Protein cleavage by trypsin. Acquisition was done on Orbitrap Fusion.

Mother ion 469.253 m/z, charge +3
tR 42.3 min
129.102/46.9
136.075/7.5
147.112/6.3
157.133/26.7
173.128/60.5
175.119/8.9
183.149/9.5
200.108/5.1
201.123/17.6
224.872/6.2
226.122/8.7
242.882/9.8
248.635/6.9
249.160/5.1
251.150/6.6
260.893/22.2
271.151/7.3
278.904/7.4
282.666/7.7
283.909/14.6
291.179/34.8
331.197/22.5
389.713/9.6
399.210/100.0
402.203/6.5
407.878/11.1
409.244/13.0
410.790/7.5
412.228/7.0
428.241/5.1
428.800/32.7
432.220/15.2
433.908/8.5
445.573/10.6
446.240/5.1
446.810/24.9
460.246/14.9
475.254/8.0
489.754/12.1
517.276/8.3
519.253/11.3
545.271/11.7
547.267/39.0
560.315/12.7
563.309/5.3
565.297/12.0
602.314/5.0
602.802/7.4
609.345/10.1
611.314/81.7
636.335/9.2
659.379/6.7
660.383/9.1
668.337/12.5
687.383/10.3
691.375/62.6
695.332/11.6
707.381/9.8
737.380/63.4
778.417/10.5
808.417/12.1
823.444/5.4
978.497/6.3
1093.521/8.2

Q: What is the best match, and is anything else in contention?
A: ALKDAEAFKQER
Confidence: very strong, 99%

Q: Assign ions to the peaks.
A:
157.133,a2
175.119,y1
389.713,y6^2
407.878,y10^3
432.220,y3
445.573,y11^3
489.754,y8^2
547.267,y9^2
560.315,y4
602.314,y10-18^2
602.802,y10-17^2
611.314,y10^2
707.381,y5
778.417,y6
978.497,y8
1093.521,y9